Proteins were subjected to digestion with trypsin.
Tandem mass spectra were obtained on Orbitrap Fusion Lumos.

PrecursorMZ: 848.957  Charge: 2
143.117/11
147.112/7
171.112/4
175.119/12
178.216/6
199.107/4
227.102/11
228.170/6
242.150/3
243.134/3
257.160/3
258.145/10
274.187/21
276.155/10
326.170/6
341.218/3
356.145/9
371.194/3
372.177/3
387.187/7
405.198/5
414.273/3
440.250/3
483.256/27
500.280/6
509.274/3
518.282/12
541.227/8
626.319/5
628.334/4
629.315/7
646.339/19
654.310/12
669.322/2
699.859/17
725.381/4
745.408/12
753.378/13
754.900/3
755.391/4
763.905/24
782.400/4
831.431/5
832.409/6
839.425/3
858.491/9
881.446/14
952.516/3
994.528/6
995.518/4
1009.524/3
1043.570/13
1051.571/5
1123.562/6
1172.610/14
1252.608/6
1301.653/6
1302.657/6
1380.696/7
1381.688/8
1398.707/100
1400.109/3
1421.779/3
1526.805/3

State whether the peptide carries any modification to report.
No, none to report.

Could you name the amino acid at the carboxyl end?
That is lysine (K).

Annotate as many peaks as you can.
a2 at 143.117, y1 at 147.112, b2 at 171.112, internal PE-CO at 199.107, internal PE at 227.102, internal VK at 228.170, internal QL at 242.150, internal LE at 243.134, y2-H2O at 258.145, y2 at 276.155, internal QLV at 341.218, internal PEE at 356.145, internal QLE at 371.194, internal LEE at 372.177, y3-H2O at 387.187, y3 at 405.198, y4 at 518.282, internal PEEGQ at 541.227, y5-H2O at 628.334, y5-NH3 at 629.315, y5 at 646.339, internal PEEGQL at 654.310, y12++ at 699.859, y6 at 745.408, y13-H2O++ at 754.900, y13-NH3++ at 755.391, y13++ at 763.905, b8 at 839.425, y7 at 858.491, b9 at 952.516, y9 at 1043.570, b10 at 1051.571, y10 at 1172.610, y11 at 1301.653, y11 isotope at 1302.657, y12-H2O at 1380.696, y12-NH3 at 1381.688, y12 at 1398.707, y13 at 1526.805

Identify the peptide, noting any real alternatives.
AVKPEEGQLVQLEEK [99%]

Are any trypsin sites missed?
Missed sites: 0.

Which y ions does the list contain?
y1, y2, y3, y4, y5, y6, y7, y9, y10, y11, y12 and y13.

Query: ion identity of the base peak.
The peak at m/z 1398.707 comes from y12, that is, the last 12 residues (PEEGQLVQLEEK), charge 1+.